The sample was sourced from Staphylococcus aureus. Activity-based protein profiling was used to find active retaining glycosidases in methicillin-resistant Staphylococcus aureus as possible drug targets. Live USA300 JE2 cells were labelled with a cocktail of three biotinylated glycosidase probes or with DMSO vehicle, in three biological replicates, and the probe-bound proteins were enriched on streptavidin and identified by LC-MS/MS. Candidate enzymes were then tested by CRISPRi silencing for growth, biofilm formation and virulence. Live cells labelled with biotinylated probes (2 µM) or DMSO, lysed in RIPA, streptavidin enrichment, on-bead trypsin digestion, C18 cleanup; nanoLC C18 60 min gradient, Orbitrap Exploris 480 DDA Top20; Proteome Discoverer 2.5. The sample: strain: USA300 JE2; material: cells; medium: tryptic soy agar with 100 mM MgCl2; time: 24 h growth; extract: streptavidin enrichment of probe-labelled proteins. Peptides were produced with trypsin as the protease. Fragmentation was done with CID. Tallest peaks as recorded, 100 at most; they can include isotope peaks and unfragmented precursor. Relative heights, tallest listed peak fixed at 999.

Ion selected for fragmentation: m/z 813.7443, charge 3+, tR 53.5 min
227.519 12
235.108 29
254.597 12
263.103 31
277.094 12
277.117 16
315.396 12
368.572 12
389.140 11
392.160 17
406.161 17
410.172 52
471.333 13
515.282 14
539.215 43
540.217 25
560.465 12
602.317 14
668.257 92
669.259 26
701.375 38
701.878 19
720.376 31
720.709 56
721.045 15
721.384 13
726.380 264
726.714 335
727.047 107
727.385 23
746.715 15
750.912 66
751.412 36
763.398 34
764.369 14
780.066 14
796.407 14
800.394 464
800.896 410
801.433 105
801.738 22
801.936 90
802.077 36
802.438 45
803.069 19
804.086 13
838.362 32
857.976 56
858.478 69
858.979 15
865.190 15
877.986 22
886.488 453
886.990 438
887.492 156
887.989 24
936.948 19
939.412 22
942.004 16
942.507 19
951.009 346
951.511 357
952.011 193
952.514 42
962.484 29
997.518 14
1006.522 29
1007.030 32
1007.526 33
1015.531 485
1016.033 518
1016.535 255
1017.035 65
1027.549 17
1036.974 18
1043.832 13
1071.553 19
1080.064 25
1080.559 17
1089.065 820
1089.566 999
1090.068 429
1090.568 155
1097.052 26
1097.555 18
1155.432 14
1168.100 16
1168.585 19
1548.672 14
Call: DFFEEGLTVEEIGLDKLDLEK (good, 90%)
Formula: C110H171N23O39 | Monoisotopic mass: 2438.2105 Da | Intensity explained: 83% | Backbone bonds with an ion: 8 of 20 | Protein's organism: Staphylococcus aureus | Neutral mass: 2438.211 Da | Order taken from the database: D1-F2, E10-K21
Marked peaks:
a2: 235.108
b2: 263.103
int. FE: 277.117
b3-H2O: 392.160
int. FEE: 406.161
b3: 410.172
b4: 539.215
b4 M+1: 540.217
b5: 668.257
b5 M+1: 669.259
y12^2+: 701.375
y12^2+ M+1: 701.878
y19^3+: 726.380
y19^3+ M+1: 726.714
y19^3+ M+2: 727.047
y19^3+ M+3: 727.385
y13^2+: 750.912
y13^2+ M+1: 751.412
y14^2+: 801.433
y14^2+ M+1: 801.936
y14^2+ M+2: 802.438
b7: 838.362
y15^2+: 857.976
y15^2+ M+1: 858.478
y15^2+ M+2: 858.979
y16^2+: 886.488
y16^2+ M+1: 886.990
y16^2+ M+2: 887.492
y16^2+ M+3: 887.989
b8: 939.412
y17-H2O^2+: 942.004
y17-H2O^2+ M+1: 942.507
y17^2+: 951.009
y17^2+ M+1: 951.511
y17^2+ M+2: 952.011
y17^2+ M+3: 952.514
y18-H2O^2+: 1006.522
y18-H2O^2+ M+1: 1007.030
y18-H2O^2+ M+2: 1007.526
y18^2+: 1015.531
y18^2+ M+1: 1016.033
y18^2+ M+2: 1016.535
y18^2+ M+3: 1017.035
y19-H2O^2+: 1080.064
y19-H2O^2+ M+1: 1080.559
y19^2+: 1089.065
y19^2+ M+1: 1089.566
y19^2+ M+2: 1090.068
y19^2+ M+3: 1090.568